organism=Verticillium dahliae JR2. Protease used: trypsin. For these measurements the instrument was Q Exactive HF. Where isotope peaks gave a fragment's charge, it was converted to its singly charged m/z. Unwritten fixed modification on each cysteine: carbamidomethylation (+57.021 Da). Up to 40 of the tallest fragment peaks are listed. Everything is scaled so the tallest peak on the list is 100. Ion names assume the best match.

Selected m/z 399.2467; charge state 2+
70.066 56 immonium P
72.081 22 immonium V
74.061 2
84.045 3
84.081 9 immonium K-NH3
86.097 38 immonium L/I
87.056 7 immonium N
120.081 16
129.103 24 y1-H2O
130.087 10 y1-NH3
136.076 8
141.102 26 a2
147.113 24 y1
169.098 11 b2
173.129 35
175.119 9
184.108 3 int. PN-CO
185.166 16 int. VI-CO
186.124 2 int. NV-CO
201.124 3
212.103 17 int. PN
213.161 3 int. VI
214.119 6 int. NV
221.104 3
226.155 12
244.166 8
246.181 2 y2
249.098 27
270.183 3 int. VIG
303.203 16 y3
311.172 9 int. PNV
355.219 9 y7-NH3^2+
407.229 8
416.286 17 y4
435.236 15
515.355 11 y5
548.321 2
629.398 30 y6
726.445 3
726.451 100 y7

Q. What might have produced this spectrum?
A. APNVIGVK
Reliability: 0.99
Close rivals: none

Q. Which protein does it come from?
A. Aconitate hydratase, mitochondrial (VDGE_02332, A0A444RLH1), residues 234 to 241; the same sequence is also encoded elsewhere (other genes: 1).